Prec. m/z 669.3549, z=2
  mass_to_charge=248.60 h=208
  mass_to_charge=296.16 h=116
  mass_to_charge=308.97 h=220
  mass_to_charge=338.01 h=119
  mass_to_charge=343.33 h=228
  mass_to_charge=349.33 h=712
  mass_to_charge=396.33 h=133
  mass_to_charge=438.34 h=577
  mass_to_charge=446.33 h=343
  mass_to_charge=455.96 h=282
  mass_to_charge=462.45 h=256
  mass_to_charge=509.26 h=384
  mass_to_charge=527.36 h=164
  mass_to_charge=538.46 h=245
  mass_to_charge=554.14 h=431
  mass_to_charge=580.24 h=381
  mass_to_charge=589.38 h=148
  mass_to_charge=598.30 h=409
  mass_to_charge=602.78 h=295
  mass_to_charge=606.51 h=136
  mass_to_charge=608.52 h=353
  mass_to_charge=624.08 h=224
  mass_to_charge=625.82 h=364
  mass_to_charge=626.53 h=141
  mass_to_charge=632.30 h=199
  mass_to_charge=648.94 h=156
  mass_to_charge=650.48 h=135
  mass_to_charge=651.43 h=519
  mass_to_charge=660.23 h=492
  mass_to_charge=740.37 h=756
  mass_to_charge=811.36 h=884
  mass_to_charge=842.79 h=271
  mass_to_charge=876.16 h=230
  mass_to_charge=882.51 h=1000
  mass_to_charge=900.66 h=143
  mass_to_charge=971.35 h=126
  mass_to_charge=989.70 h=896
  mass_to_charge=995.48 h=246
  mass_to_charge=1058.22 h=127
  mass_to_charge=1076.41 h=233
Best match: ALASLAAN[Deamidated]YISSR
Est. probability: 95%
Alternative assignments: none in contention
PTMs: deamidation on N8; Formula: C58H96N16O20; Calculated mass: 1336.6987 Da; Intensity explained: 54%; Backbone bonds with an ion: 7 of 12; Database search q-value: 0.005; Protein's organism: Serendipita vermifera; Order not fixed by the main ion series: A1-S4, N8-Y9, S12-R13
Interpreted peaks: b4 at 343.33, y3 at 349.33, b5-H2O at 438.34, y4 at 462.45, b6-H2O at 509.26, b6 at 527.36, b7 at 598.30, p-H2O²⁺ at 660.23, y6 at 740.37, y7 at 811.36, y8 at 882.51, b10 at 989.70, y9 at 995.48, b11 at 1076.41

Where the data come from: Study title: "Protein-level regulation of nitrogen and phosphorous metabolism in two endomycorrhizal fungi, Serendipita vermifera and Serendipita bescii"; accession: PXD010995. The biological material was derived from Serendipita vermifera MAFF 305830. The peptides come from proteins digested with trypsin. Fragment tolerance: 0.5 m/z.